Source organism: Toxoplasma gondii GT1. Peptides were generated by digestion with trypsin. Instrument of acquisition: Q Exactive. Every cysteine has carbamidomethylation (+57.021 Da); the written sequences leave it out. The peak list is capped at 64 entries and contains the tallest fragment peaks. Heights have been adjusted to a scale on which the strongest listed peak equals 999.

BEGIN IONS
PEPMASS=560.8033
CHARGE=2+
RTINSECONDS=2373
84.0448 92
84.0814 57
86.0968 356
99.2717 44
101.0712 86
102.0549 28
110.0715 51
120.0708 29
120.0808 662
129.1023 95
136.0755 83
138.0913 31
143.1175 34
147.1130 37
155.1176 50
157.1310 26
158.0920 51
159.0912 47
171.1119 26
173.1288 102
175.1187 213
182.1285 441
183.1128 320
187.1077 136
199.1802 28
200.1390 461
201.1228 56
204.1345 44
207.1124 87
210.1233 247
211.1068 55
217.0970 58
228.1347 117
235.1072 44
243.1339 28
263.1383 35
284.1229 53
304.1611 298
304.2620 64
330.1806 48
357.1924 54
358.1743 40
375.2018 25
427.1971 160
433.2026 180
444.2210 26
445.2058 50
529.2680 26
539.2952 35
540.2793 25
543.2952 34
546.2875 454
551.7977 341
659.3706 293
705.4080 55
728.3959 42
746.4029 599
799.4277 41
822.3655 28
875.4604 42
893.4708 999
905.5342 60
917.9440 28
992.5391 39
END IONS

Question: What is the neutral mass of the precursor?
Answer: 1119.592 Da, the result of (m/z minus 1.00728) times 2.

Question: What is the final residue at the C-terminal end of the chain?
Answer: R, arginine.

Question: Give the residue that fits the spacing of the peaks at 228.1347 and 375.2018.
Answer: Observed difference: 147.0671. Matching residue: phenylalanine (F). Residue mass: 147.0684.

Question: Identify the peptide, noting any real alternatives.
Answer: QVFSLLEER
Confidence in the match: 0.99
Not ruled out: -

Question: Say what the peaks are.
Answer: 84.0448 immonium E-H2O; 86.0968 immonium L/I; 101.0712 a1; 102.0549 immonium E; 120.0808 immonium F; 158.0920 y1-NH3; 173.1288 int SL-CO; 175.1187 y1; 183.1128 int SL-H2O; 200.1390 a2; 201.1228 int SL; 207.1124 int FS-CO; 210.1233 b2-H2O; 211.1068 b2-NH3; 217.0970 int FS-H2O; 228.1347 b2; 235.1072 int FS; 243.1339 int LE; 304.1611 y2; 357.1924 b3-H2O; 358.1743 b3-NH3; 375.2018 b3; 433.2026 y3; 444.2210 b4-H2O; 445.2058 b4-NH3; 546.2875 y4; 551.7977 prec-H2O²⁺; 659.3706 y5; 728.3959 y6-H2O; 746.4029 y6; 799.4277 b7-H2O; 875.4604 y7-H2O; 893.4708 y7; 992.5391 y8

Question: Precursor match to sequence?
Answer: The error is -0.3 ppm relative to the theoretical m/z of 560.8035.